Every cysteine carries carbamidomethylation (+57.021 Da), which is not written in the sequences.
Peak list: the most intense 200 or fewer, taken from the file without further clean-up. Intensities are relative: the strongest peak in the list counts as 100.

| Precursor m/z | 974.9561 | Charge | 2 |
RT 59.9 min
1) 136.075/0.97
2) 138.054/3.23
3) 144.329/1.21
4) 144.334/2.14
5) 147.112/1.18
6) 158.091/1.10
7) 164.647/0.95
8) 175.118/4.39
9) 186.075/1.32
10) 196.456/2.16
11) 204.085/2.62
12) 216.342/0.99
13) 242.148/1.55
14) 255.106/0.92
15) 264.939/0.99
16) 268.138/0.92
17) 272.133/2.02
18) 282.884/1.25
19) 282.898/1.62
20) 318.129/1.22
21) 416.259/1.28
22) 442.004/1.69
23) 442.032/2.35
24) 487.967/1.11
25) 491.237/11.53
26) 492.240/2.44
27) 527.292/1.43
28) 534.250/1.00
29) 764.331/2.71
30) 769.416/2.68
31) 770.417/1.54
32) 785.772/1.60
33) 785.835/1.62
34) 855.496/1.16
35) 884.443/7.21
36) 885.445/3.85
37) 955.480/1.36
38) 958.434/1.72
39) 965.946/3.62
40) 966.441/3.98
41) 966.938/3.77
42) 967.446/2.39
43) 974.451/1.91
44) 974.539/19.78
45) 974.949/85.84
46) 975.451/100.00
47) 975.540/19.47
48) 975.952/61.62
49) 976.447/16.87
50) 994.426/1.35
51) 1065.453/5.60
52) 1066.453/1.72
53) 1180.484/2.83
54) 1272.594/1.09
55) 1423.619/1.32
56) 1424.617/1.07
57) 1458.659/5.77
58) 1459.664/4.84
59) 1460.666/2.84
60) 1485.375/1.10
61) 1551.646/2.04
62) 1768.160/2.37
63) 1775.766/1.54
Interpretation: LQRELEDATESADAMNR (99%)
Formula: C77H129N25O32S
Mass error: +1.0 ppm
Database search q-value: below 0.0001
Organism: Sparus aurata
Order not shown by the fragments: L1-Q2, L5-E6, T9-E10, A12-D13, A14-N16
Ion assignments:
175.12: y1
491.24: y4
764.33: y7
994.43: y9
1065.45: y10
1180.48: y11
1551.65: y14
242.15: b2
527.29: b4
769.42: b6
884.44: b7
955.48: b8
1272.59: b11
1458.66: b13
158.09: y1-NH3
272.13: y2-NH3
965.95: parent-H2O^2+
974.95: parent^2+
318.13: internal TES
492.24: y4 M+1
770.42: b6 M+1
885.45: b7 M+1
966.44: parent-H2O^2+ M+1
966.94: parent-H2O^2+ M+2
967.45: parent-H2O^2+ M+3
975.45: parent^2+ M+1
975.95: parent^2+ M+2
976.45: parent^2+ M+3
1066.45: y10 M+1
1459.66: b13 M+1
1460.67: b13 M+2

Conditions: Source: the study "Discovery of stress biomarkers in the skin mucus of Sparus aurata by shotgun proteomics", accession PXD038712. Material from Sparus aurata was analysed. Sample details: material: skin mucus; treatment: hypoxia. Protease: trypsin. Note that the instrument was Q Exactive.